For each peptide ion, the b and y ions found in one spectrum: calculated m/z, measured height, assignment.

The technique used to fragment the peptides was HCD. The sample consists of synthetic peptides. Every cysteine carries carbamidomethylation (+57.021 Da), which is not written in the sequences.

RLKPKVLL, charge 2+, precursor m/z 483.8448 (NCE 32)
132.102 3 y1
245.186 25 y2
248.174 2 b4²⁺
270.192 2 b2
312.221 36 b5²⁺
361.755 51 b6²⁺
398.287 14 b3
418.297 100 b7²⁺
495.340 1 b4
569.402 4 y5
623.435 34 b5
697.497 1 y6
722.504 30 b6
835.588 2 b7

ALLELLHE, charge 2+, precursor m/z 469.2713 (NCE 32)
185.128 42 b2
285.119 100 y2
298.213 4 b3
377.211 5 y6²⁺
398.203 26 y3
427.255 2 b4
511.287 24 y4
640.330 45 y5
753.414 75 y6
866.498 4 y7

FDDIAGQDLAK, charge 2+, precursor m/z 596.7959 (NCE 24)
147.113 4 y1
218.150 4 y2
263.103 23 b2
331.234 2 y3
378.130 61 b3
446.261 4 y4
491.214 12 b4
562.251 8 b5
574.320 3 y5
631.341 56 y6
702.378 100 y7
815.462 14 y8
930.489 33 y9
1045.516 11 y10

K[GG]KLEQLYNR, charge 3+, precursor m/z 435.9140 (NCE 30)
175.119 9 y1
226.616 5 y3²⁺
283.158 3 y4²⁺
289.162 23 y2
371.240 2 b2
452.225 100 y3
484.324 2 b3
532.298 10 y8²⁺
565.309 50 y4
566.311 12 b8²⁺
613.367 3 b4
693.368 14 y5
741.425 6 b5
822.410 8 y6
935.495 18 y7
1063.589 4 y8